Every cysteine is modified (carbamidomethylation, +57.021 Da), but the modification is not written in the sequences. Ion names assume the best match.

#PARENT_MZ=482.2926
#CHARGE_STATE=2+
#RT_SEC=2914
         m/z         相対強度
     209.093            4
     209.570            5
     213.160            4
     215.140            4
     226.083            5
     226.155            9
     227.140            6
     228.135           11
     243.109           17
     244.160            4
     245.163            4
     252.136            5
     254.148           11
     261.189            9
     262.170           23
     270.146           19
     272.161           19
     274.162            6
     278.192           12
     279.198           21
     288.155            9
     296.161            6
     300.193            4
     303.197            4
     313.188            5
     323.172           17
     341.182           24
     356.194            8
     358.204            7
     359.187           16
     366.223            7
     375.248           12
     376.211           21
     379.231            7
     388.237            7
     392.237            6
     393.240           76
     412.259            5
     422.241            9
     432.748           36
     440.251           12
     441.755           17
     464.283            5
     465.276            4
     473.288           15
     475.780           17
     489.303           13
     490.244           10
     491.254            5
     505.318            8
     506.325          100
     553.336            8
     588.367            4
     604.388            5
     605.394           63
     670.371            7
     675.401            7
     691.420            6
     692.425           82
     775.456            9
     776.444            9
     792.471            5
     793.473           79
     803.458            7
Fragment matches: 213.160 (int(VI)), 215.140 (int(LT)), 228.135 (int(IN)), 243.109 (int(NQ)), 254.148 (b(3)-H2O+), 262.170 (y(2)-NH3+), 270.146 (int(TSV-H2O)), 272.161 (b(3)+), 279.198 (y(2)+), 288.155 (int(TSV)), 300.193 (int(SVI)), 303.197 (y(5)++), 341.182 (b(4)-H2O+), 356.194 (int(INQ)), 376.211 (y(3)-NH3+), 388.237 (y(7)-H2O++), 393.240 (y(3)+), 440.251 (b(5)-H2O+), 473.288 (prec-H2O++), 506.325 (y(4)+), 553.336 (b(6)-H2O+), 588.367 (y(5)-NH3+), 605.394 (y(5)+), 675.401 (y(6)-NH3+), 692.425 (y(6)+), 775.456 (y(7)-H2O+), 776.444 (y(7)-NH3+), 793.473 (y(7)+)
First choice: GLTSVINQK(+4.03) (confidence 99%)
Molecular formula: C41H70[2H]4N12O14
Calculated mass: 962.5699 Da
Error: +0.8 ppm
Share of listed intensity explained: 68%
Backbone bonds with an ion: 6 of 8
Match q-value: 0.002
Protein match: L-lactate dehydrogenase B chain (LDHB, P07195)
Location: 300-308
Observed mass: 962.571 Da

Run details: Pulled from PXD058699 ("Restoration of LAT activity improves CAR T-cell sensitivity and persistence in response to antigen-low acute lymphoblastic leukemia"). The specimen is from Homo sapiens. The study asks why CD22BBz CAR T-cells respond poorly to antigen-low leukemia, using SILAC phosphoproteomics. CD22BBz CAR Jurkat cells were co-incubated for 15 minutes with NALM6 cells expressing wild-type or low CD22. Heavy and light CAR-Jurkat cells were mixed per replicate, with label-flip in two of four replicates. Sample conditions: strain: Jurkat (CD22BBz CAR clone) co-incubated with NALM6; material: cells; time: 15 min co-incubation; extract: phosphopeptides (TiO2 and Fe-NTA enrichment); fraction: high pH fraction 11. Digestion of the proteins employed trypsin. The instrument was Q Exactive HF-X, and the fragmentation method was HCD.